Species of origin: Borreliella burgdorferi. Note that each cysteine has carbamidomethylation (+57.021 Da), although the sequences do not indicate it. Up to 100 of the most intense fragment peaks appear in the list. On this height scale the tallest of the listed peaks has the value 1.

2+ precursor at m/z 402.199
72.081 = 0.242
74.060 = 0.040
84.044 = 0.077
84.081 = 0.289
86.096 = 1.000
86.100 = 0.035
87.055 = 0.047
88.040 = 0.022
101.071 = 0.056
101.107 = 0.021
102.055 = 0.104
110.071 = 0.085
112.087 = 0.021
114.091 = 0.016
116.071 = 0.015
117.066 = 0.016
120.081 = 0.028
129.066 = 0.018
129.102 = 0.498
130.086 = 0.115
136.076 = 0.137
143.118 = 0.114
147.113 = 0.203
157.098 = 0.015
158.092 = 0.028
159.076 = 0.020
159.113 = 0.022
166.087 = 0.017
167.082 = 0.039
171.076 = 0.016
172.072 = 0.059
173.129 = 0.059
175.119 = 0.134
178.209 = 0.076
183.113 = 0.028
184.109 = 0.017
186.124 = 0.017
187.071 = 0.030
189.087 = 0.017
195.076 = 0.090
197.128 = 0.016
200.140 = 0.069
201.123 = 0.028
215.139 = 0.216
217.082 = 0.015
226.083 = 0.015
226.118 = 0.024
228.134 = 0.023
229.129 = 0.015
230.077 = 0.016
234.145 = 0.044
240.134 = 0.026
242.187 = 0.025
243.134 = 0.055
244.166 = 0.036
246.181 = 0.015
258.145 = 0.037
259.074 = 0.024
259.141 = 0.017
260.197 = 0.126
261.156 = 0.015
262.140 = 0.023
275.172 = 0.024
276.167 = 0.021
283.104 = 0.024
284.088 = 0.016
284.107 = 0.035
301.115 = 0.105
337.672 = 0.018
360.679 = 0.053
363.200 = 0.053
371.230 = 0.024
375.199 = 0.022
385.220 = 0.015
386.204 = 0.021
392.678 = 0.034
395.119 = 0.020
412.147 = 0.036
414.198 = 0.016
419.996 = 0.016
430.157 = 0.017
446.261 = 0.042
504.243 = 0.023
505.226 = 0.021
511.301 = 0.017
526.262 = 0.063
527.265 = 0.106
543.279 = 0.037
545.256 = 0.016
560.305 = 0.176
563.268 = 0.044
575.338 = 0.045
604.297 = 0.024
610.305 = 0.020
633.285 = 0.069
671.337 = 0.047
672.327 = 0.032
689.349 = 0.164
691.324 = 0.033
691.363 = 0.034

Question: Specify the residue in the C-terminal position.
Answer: Lysine, symbol K.

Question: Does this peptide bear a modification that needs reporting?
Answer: Yes: deamidation on N4.

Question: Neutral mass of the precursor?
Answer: A neutral mass of 802.383 Da follows from (m/z − 1.00728) × 2.

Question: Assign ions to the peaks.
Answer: Imm-E-H2O 84.044 | Imm-K-NH3 84.081 | Imm-L/I 86.096 | a(1) 87.055 | Imm-K 101.107 | Imm-E 102.055 | y(1)-H2O 129.102 | y(1)-NH3 130.086 | y(1) 147.113 | b(2)-H2O 226.083 | y(2)-H2O 242.187 | y(2) 260.197 | internal-NN[+0.9840]A 301.115 | internal-NN[+0.9840]AL 414.198 | internal-ENN[+0.9840]A 430.157 | y(4) 446.261 | y(5)-NH3 543.279 | y(5) 560.305 | y(6)-H2O 671.337 | y(6)-NH3 672.327 | y(6) 689.349

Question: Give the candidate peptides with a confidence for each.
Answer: NENN[+0.9840]ALK (fairly high)